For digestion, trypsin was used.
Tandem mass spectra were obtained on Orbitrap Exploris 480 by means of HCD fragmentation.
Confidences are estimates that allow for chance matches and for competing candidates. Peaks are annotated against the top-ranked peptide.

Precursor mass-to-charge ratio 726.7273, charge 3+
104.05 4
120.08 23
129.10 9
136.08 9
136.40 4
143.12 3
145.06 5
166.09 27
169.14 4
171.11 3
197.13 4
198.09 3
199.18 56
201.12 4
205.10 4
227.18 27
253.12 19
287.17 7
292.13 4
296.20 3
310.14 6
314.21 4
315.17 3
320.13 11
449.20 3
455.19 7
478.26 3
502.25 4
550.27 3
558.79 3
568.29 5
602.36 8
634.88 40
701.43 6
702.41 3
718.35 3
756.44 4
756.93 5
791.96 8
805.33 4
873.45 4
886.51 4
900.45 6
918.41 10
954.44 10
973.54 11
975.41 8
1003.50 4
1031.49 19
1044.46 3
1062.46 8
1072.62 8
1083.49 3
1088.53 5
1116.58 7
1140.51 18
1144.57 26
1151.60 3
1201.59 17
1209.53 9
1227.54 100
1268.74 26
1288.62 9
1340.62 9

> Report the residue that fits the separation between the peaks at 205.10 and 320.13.
The distance between the peaks is 115.03, which fits the residue mass of aspartate (D), 115.03.

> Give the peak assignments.
602.36 (y5) | 701.43 (y6) | 886.51 (y8) | 973.54 (y9) | 1072.62 (y10) | 1268.74 (y12) | 634.88 (y12^2) | 756.44 (y15^2) | 791.96 (y16^2) | 205.10 (b2) | 320.13 (b3) | 1088.53 (b11-H2O) | 292.13 (a3) | 296.20 (internal VPV) | 315.17 (internal ASGV) | 449.20 (internal GDYL) | 120.08 (F immonium) | 136.08 (Y immonium)

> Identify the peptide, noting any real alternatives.
FGDYLASGVPVVSNAVGEIKR, very strong
Looks chimeric with: LLSGEERDMLGSF, charge 2, m/z 727.36; its peaks: 166.09 (y1) | 227.18 (b2) | 253.12 (y2) | 310.14 (y3) | 314.21 (b3) | 900.45 (b8) | 954.44 (y8) | 1031.49 (b9) | 1083.49 (y9) | 1140.51 (y10) | 1144.57 (b10) | 1201.59 (b11) | 1227.54 (y11) | 1288.62 (b12) | 1340.62 (y12)